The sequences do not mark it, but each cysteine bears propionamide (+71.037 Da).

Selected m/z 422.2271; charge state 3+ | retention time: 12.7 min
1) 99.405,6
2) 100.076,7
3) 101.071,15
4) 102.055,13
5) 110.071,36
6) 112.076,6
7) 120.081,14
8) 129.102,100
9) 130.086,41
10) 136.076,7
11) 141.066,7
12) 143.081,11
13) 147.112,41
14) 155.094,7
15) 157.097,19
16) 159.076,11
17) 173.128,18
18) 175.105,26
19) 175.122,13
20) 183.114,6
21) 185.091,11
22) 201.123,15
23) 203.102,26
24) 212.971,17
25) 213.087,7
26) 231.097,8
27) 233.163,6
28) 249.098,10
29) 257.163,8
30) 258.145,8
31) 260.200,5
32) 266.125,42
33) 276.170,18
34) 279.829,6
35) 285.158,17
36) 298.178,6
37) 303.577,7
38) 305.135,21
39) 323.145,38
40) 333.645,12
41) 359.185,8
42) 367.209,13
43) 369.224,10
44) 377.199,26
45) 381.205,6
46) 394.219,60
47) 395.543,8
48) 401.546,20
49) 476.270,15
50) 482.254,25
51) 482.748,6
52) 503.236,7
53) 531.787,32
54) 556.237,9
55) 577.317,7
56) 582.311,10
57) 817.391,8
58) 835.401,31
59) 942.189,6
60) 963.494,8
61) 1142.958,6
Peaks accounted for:
102.06 imm E
129.10 y1-H2O
130.09 y1-NH3
147.11 y1
175.11 a2
185.09 b2-H2O
203.10 b2
258.15 y2-H2O
377.20 y3
476.27 y4
482.25 y8++
531.79 y9++
577.32 y5
582.31 y10++
817.39 y7-H2O
835.40 y7
963.49 y8
Best candidate: TTVKEETVTEK
How sure: near certain, 99%
Modifications: none
Calculated monoisotopic mass: 1263.6558 Da
Precursor error: +2.9 ppm
Bond coverage: 8 of 10
Neutral mass: 1263.659 Da

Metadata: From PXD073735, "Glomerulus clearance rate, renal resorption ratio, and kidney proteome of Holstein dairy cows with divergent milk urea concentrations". The origin of the sample is Bos taurus. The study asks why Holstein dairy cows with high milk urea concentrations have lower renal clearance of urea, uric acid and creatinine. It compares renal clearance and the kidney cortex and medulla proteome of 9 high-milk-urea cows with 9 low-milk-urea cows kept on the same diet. Recorded for this sample: strain: German Holstein; material: kidney cortex and medulla; medium: total mixed ration, 15% crude protein. Enzymatic digestion was performed using trypsin. Analysis was carried out on Q Exactive HF.